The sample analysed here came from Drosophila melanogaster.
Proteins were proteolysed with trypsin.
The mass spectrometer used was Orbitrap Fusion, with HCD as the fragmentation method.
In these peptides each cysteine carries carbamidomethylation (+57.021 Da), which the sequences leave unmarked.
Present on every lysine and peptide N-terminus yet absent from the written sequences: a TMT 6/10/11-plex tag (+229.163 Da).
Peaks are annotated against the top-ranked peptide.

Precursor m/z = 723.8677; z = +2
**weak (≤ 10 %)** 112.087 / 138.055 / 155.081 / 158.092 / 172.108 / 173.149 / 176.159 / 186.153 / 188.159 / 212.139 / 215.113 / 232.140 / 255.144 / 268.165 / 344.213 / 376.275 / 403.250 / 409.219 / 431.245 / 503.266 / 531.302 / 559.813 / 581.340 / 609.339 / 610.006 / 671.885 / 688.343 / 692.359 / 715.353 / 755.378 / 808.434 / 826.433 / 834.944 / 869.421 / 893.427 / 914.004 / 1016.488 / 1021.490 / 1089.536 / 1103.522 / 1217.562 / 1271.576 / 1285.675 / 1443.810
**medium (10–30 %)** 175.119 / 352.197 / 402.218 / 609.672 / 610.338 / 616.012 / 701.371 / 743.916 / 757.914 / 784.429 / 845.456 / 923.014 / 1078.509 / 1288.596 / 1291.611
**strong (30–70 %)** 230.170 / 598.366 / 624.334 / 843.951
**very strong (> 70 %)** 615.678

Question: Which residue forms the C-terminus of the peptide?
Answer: R (arginine).

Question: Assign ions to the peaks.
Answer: 112.087 (Imm-R-NH3), 158.092 (y_1-NH3+), 175.119 (y_1+), 230.170 (tag ion), 255.144 (y_2-NH3+), 344.213 (b_1+), 352.197 (y_3-NH3+), 403.250 (a_2+), 409.219 (y_4-NH3+), 431.245 (b_2+), 692.359 (b_4+), 715.353 (precursor-NH3++), 755.378 (y_9+), 869.421 (y_10+), 893.427 (b_7+), 1016.488 (y_11+), 1021.490 (b_9+), 1078.509 (b_10+), 1103.522 (y_12+)

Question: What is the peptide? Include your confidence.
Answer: NSFNGGSAGGPPR (prob. 99%)

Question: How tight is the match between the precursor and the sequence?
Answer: That is an error of -0.4 ppm, since the calculated m/z is 723.8680.

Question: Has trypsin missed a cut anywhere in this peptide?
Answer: No, none.